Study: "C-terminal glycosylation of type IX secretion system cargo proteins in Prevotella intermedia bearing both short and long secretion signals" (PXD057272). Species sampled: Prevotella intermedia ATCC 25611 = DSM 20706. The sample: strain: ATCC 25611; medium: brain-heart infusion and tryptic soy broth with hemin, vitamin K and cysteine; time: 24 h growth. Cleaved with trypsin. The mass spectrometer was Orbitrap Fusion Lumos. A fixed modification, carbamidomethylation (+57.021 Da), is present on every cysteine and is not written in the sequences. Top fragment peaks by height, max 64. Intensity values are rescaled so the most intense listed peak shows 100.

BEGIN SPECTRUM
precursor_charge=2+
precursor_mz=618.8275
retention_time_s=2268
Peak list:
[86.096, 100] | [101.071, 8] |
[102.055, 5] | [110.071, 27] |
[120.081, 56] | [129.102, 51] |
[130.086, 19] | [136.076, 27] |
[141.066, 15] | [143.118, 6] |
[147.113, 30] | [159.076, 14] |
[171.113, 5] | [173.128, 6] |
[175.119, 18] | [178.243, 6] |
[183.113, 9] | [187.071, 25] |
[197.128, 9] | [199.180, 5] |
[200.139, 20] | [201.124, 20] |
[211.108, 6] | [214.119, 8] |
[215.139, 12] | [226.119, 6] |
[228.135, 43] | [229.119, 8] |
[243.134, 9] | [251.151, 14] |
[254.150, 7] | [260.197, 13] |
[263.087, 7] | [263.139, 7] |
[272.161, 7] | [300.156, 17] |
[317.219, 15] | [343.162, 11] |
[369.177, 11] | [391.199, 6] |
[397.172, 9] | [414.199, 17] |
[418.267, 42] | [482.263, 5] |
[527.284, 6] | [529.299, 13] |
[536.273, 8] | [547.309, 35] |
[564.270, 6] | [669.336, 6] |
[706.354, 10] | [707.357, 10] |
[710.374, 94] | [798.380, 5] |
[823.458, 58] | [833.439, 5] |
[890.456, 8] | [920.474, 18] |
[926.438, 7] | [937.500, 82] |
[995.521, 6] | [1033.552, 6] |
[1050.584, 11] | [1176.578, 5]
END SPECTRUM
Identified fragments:
mz,ion
147.113,y1
260.197,y2
317.219,y3
418.267,y4
547.309,y5
710.374,y6
823.458,y7
937.500,y8
1050.584,y9
187.071,b2
300.156,b3
414.199,b4
527.284,b5
129.102,y1-H2O
130.086,y1-NH3
529.299,y5-H2O
920.474,y8-NH3
1033.552,y9-NH3
397.172,b4-NH3
159.076,a2
272.161,a3
143.118,GL-CO internal
171.113,GL internal
200.139,IN-CO internal
201.124,DI-CO internal
228.135,IN internal
229.119,DI internal
343.162,DIN internal
391.199,NLY internal
86.096,imm(L/I)
102.055,imm(E)
136.076,imm(Y)
Candidates, best first:
1) ADINLYETGLK 99%
Modifications: none; Molecular formula: C55H89N13O19; Theoretical neutral mass: 1235.6398 Da